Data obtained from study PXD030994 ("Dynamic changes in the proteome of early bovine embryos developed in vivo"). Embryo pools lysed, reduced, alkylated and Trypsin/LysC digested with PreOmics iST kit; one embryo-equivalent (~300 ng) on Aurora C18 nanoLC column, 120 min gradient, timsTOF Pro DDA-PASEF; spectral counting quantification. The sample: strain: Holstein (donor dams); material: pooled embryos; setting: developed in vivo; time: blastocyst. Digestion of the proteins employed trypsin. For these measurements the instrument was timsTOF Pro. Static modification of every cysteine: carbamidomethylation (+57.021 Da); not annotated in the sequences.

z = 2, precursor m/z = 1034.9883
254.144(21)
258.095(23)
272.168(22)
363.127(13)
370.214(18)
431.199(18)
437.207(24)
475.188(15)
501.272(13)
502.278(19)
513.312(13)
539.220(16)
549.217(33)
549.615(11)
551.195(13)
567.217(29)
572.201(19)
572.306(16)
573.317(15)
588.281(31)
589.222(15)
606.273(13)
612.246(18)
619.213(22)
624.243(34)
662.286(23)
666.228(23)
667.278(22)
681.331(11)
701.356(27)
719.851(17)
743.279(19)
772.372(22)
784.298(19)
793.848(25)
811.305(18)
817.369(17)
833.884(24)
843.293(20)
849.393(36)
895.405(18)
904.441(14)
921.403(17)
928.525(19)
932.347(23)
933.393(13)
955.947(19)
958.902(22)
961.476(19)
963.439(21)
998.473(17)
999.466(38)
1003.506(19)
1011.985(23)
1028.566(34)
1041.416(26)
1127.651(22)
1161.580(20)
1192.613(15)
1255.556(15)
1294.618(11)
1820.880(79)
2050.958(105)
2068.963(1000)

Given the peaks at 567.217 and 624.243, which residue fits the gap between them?
The peaks are 57.026 apart, matching glycine (G) with residue mass 57.021.

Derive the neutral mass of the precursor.
2067.962 Da; that is (m/z − 1.00728) times 2.

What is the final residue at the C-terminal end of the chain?
Arginine, written R.

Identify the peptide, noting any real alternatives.
M[Oxidation]TGGGFGGCTVTLLEASAAPR [firm]

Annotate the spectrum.
- 272.17: y2+
- 363.13: b4+
- 501.27: y5+
- 549.22: b6-H2O+
- 567.22: b6+
- 572.31: y6+
- 624.24: b7+
- 701.36: y7+
- 961.48: y20++
- 1028.57: y10+
- 1041.42: b11+
- 1127.65: y11+
- 1255.56: b13+
- 1820.88: y19+
- 2068.96: precursor+

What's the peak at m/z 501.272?
The signal at m/z 501.272 is annotated y5+: the last 5 residues (SAAPR), charge 1+.